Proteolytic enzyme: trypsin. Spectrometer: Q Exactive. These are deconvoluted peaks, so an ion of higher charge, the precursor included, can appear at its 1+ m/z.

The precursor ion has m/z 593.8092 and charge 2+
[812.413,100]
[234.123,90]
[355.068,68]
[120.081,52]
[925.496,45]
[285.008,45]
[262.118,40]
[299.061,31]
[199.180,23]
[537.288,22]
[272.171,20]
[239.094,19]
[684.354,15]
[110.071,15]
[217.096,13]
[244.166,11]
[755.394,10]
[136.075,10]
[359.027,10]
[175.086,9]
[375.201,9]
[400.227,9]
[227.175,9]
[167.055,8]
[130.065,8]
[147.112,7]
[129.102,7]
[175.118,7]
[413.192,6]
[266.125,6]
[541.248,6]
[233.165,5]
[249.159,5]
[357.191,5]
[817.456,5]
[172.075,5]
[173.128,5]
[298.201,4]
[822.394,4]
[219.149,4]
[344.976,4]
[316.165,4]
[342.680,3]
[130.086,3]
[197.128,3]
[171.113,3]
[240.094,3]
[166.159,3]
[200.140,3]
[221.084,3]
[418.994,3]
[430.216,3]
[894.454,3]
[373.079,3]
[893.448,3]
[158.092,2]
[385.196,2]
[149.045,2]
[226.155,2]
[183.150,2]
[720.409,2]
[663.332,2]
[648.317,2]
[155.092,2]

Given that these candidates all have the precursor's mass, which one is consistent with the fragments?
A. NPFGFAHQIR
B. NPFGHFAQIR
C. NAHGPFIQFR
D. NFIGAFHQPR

D. Number of matched b and y ions: 1 for A, 1 for B, 1 for C and 11 for D.

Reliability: firm
Marked peaks: y7 = 812.413; a2 = 234.123; immonium F = 120.081; y8 = 925.496; b2 = 262.118; y4 = 537.288; y2 = 272.171; y5 = 684.354; immonium H = 110.071; y6 = 755.394; b3 = 375.201; y3 = 400.227; y1 = 175.118; int. FHQ = 413.192; int. HQ = 266.125; b3-H2O = 357.191; y5++ = 342.680; int. IG = 171.113; y1-NH3 = 158.092